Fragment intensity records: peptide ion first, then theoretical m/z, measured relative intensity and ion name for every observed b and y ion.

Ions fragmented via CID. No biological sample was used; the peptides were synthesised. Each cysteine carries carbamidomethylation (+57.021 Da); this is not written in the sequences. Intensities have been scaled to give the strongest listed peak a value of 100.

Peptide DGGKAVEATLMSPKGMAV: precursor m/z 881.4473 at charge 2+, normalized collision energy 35
358.172 | 0.6 = b4; 377.185 | 0.1 = y4; 415.206 | 0.3 = b9++; 429.209 | 1.1 = b5
467.248 | 0.1 = y9++; 505.280 | 1.1 = y5; 528.278 | 2.7 = b6; 537.268 | 0.2 = b11++
553.291 | 0.1 = y11++; 602.333 | 5.4 = y6; 629.311 | 0.4 = b13++; 657.320 | 1.6 = b7
667.346 | 3.3 = y13++; 689.365 | 6.0 = y7; 693.358 | 0.7 = b14++; 721.869 | 0.7 = b15++
728.357 | 2.2 = b8; 766.912 | 100.0 = y15++; 787.389 | 1.7 = b16++; 795.423 | 0.4 = y16++
820.406 | 5.1 = y8; 822.908 | 3.0 = b17++; 823.934 | 6.4 = y17++; 829.405 | 1.8 = b9
933.490 | 2.7 = y9; 942.489 | 2.5 = b10; 1034.537 | 3.0 = y10; 1073.530 | 3.9 = b11
1105.574 | 3.3 = y11; 1160.562 | 3.3 = b12; 1234.617 | 4.8 = y12; 1257.614 | 0.1 = b13
1333.685 | 2.0 = y13; 1385.709 | 0.5 = b14; 1404.723 | 2.0 = y14; 1442.731 | 0.1 = b15
1573.771 | 0.1 = b16; 1644.808 | 0.1 = b17

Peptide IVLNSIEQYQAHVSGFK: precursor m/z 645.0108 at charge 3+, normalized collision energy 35
213.160 | 6.1 = b2; 269.155 | 0.1 = y5++; 294.181 | 0.1 = y2; 326.244 | 1.6 = b3
337.685 | 0.1 = y6++; 351.203 | 0.3 = y3; 373.203 | 1.0 = y7++; 437.233 | 0.3 = y8++
438.235 | 1.0 = y4; 440.287 | 1.2 = b4; 518.764 | 1.2 = y9++; 527.319 | 1.2 = b5
537.303 | 0.6 = y5; 582.793 | 1.8 = y10++; 640.403 | 0.1 = b6; 674.362 | 0.7 = y6
698.865 | 0.1 = b12++; 703.857 | 7.2 = y12++; 745.399 | 0.9 = y7; 747.373 | 11.5 = y13++
748.399 | 3.8 = b13++; 769.445 | 0.3 = b7; 791.915 | 0.2 = b14++; 804.394 | 23.1 = y14++
820.426 | 0.2 = b15++; 860.936 | 100.0 = y15++; 873.458 | 0.7 = y8; 893.960 | 0.3 = b16++
897.504 | 0.3 = b8; 910.471 | 5.8 = y16++; 1036.521 | 0.8 = y9; 1060.567 | 0.1 = b9
1164.580 | 0.1 = y10; 1188.626 | 0.1 = b10; 1259.663 | 0.1 = b11; 1293.622 | 0.1 = y11
1406.706 | 0.1 = y12; 1495.790 | 0.1 = b13

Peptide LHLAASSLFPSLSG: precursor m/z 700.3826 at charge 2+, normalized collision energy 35
251.150 | 1.5 = b2; 276.155 | 2.6 = y3; 340.690 | 0.1 = b7++; 363.187 | 1.5 = y4
364.234 | 1.1 = b3; 397.232 | 0.3 = b8++; 435.271 | 2.3 = b4; 460.240 | 66.3 = y5
470.766 | 0.5 = b9++; 506.309 | 5.3 = b5; 519.293 | 1.9 = b10++; 562.809 | 5.6 = b11++
593.341 | 5.0 = b6; 607.309 | 35.2 = y6; 619.351 | 36.7 = b12++; 643.841 | 3.9 = y13++
662.867 | 37.7 = b13++; 680.373 | 3.8 = b7; 720.393 | 1.9 = y7; 793.457 | 28.8 = b8
807.425 | 2.4 = y8; 894.457 | 5.1 = y9; 940.525 | 100.0 = b9; 965.494 | 3.7 = y10
1036.531 | 1.5 = y11; 1037.578 | 2.5 = b10; 1124.610 | 5.6 = b11; 1149.615 | 0.8 = y12
1237.694 | 5.5 = b12; 1286.674 | 0.6 = y13